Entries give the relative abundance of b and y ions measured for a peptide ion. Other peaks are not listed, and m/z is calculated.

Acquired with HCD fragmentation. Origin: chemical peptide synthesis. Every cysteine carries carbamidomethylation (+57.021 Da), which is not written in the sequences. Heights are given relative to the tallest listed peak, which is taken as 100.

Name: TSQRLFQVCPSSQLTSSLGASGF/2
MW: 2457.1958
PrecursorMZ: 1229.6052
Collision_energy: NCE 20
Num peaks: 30
223.1077 7 y2
310.1397 7 y3
438.1983 24 y5
551.2824 19 y6
586.3307 12 b5
638.3144 23 y7
725.3464 25 y8
733.3992 30 b6
826.3941 22 y9
861.4577 20 b7
939.4782 11 y10
960.5261 100 b8
1011.0096 23 b18^2
1039.5204 28 b19^2
1067.5367 14 y11
1075.0389 73 b20^2
1118.5549 57 b21^2
1120.5568 97 b9
1135.5653 10 y21^2
1147.0657 22 b22^2
1154.5688 17 y12
1241.6008 8 y13
1304.6416 15 b11
1338.6536 70 y14
1498.6842 53 y15
1519.7322 21 b13
1632.8163 17 b14
1725.8113 12 y17
1733.8639 23 b15
1907.9280 11 b17

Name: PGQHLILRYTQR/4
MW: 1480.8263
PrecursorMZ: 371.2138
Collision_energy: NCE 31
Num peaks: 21
155.0815 3 b2
175.1190 22 y1
210.6031 8 b4^2
267.1452 3 b5^2
283.1401 12 b3
303.1775 4 y2
323.6872 1 b6^2
362.1985 4 y5^2
400.5718 28 y9^3
404.2252 7 y3
418.7405 42 y6^2
420.1990 20 b4
443.2580 1 y10^3
458.2798 3 b8^2
462.2651 11 y11^3
475.2825 100 y7^2
531.8246 81 y8^2
533.2831 4 b5
567.2885 12 y4
600.3540 48 y9^2
646.3671 1 b6

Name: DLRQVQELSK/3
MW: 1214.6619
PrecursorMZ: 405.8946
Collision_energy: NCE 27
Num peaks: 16
147.1128 37 y1
229.1183 13 b2
234.1448 61 y2
257.1426 15 b4^2
302.6687 3 y5^2
306.6768 12 b5^2
347.2289 35 y3
385.2194 23 b3
476.2715 79 y4
494.2827 76 y8^2
513.2780 100 b4
550.8248 3 y9^2
604.3301 44 y5
612.3464 55 b5
740.4050 4 b6
869.4476 4 b7

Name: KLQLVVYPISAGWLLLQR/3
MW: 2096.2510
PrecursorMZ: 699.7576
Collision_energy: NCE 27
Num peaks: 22
175.1190 34 y1
303.1775 22 y2
414.7581 8 y6^2
416.2616 32 y3
422.7682 19 b7^2
471.2946 32 b8^2
529.3456 61 y4
582.3973 7 b5
627.3719 26 y11^2
635.3819 8 b12^2
642.4297 52 y5
681.4658 37 b6
728.4216 17 b13^2
784.9636 26 b14^2
828.5090 38 y6
844.5291 100 b7
885.5305 59 y7
956.5676 32 y8
1043.5996 64 y9
1054.6659 18 b9
1253.7365 6 y11
1269.7566 23 b12

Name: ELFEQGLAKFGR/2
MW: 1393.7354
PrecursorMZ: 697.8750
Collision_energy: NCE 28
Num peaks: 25
175.1190 6 y1
232.1404 17 y2
243.1339 40 b2
374.7269 1 y7^2
379.2088 34 y3
390.2024 15 b3
438.7561 15 y8^2
503.2774 21 y9^2
507.3038 25 y4
519.2449 11 b4
576.8116 100 y10^2
578.3409 37 y5
633.3537 23 y11^2
647.3035 7 b5
691.4250 15 y6
704.3250 5 b6
748.4464 86 y7
817.4091 5 b7
876.5050 57 y8
888.4462 4 b8
1005.5476 46 y9
1016.5411 1 b9
1152.6160 31 y10
1163.6095 4 b10
1220.6310 3 b11

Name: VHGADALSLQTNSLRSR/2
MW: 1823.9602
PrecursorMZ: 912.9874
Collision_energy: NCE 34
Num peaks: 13
175.1190 26 y1
237.1346 32 b2
294.1561 20 b3
365.1932 9 b4
551.2573 9 b6
618.3682 10 y5
673.3810 100 y12^2
782.4155 9 b15^2
794.9237 13 y15^2
863.4532 19 y16^2
961.5174 8 y8
1161.6334 10 y10
1588.8402 12 y15

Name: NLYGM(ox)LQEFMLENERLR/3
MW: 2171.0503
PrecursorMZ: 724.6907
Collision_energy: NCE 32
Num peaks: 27
175.1190 12 y1
222.6557 1 y3^2
228.1343 49 b2
288.2030 3 y2
344.1985 2 y5^2
391.1976 26 b3
408.7198 1 y6^2
444.3041 7 y3
448.2191 3 b4
530.7820 2 y8^2
573.3467 1 y4
604.3162 9 y9^2
668.8375 10 y10^2
687.3896 7 y5
708.3385 1 b6
732.8668 19 y11^2
789.4089 25 y12^2
816.4323 2 y6
862.9266 12 y13^2
891.4373 84 y14^2
929.5163 1 y7
965.4397 3 b8
972.9689 100 y15^2
1029.5110 2 y16^2
1060.5568 1 y8
1207.6252 1 y9
1336.6678 1 y10

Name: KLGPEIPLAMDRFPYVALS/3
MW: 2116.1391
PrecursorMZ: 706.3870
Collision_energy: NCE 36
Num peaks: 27
106.0499 11 y1
219.1339 42 y2
242.1863 7 b2
290.1711 4 y3
299.2078 6 b3
319.6972 1 b6^2
368.2236 6 b7^2
389.2395 1 y4
396.2605 1 b4
424.7657 1 b8^2
460.2842 3 b9^2
525.3031 10 b5
638.3872 43 b6
649.3555 2 y6
661.3685 12 b12^2
734.9027 49 b13^2
783.4291 4 b14^2
848.5240 5 b8
864.9608 100 b15^2
914.4949 69 b16^2
919.5612 5 b9
950.0135 78 b17^2
1006.5555 2 b18^2
1050.6016 1 b10
1067.5520 1 y9
1165.6285 2 b11
1198.5925 1 y10

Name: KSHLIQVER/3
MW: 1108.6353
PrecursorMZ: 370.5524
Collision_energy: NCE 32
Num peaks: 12
175.1190 100 y1
177.1002 2 b3^2
216.1343 2 b2
304.1616 28 y2
353.1932 29 b3
403.2299 57 y3
447.7614 3 y7^2
466.2773 24 b4
531.2885 83 y4
579.3613 4 b5
644.3726 24 y5
757.4567 17 y6

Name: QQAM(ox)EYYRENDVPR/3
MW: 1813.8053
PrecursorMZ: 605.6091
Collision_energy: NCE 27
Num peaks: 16
175.1190 4 y1
257.1244 9 b2
272.1717 7 y2
328.1616 2 b3
371.2401 38 y3
443.2305 21 y7^2
486.2671 5 y4
524.7621 40 y8^2
606.2938 88 y9^2
670.8151 91 y10^2
722.7935 1 b11^2
729.3526 6 y6
744.3328 51 y11^2
772.3278 1 b12^2
779.8514 100 y12^2
843.8807 9 y13^2

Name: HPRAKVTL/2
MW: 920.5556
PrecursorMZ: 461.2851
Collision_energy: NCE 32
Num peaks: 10
132.1019 7 y1
233.1496 46 y2
235.1190 8 b2
295.6797 7 b5^2
345.2139 32 b6^2
392.7556 6 y7^2
395.7378 47 b7^2
590.3521 22 b5
689.4205 35 b6
784.5040 100 y7

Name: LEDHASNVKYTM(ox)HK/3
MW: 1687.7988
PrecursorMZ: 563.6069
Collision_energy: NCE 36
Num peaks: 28
147.1128 37 y1
243.1339 39 b2
284.1717 57 y2
327.1481 2 b6^2
348.1627 4 y5^2
358.1609 7 b3
384.1696 3 b7^2
412.2102 12 y6^2
431.2071 18 y3
461.7444 3 y7^2
495.2198 24 b4
518.7659 3 y8^2
532.2548 45 y4
562.2819 7 y9^2
566.2569 40 b5
579.2829 11 b10^2
597.8004 22 y10^2
653.2889 18 b6
666.3299 26 y11^2
695.3181 100 y5
723.8433 21 y12^2
767.3318 80 b7
788.3646 16 y13^2
823.4131 37 y6
866.4003 49 b8
922.4815 8 y7
1123.5564 12 y9
1194.5936 11 y10